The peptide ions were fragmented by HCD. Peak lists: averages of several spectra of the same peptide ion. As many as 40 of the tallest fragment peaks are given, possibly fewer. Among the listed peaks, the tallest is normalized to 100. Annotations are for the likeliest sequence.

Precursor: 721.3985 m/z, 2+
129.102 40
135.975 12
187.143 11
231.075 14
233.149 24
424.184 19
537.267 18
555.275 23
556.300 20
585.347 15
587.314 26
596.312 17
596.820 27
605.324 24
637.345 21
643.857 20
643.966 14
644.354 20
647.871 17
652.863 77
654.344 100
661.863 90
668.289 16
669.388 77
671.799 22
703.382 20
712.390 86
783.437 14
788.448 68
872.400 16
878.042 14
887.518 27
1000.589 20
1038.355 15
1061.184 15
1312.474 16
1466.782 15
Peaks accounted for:
  233.149 y2
  424.184 b5-H2O
  537.267 b6-H2O
  555.275 b6
  596.312 b12-H2O 2+
  596.820 b12-NH3 2+
  605.324 b12 2+
  647.871 y13-H2O 2+
  652.863 b13-H2O 2+
  654.344 b7
  661.863 b13 2+
  712.390 parent-H2O 2+
  788.448 y7
  887.518 y8
  1000.589 y9
Best match: ESGPALVKPTQTLT (90%)
Modified residues: none; Theoretical neutral mass: 1440.7824 Da; Explained intensity: 58%; Bond coverage: 5 of 13; Order taken from the database: E1-A5, K8-T12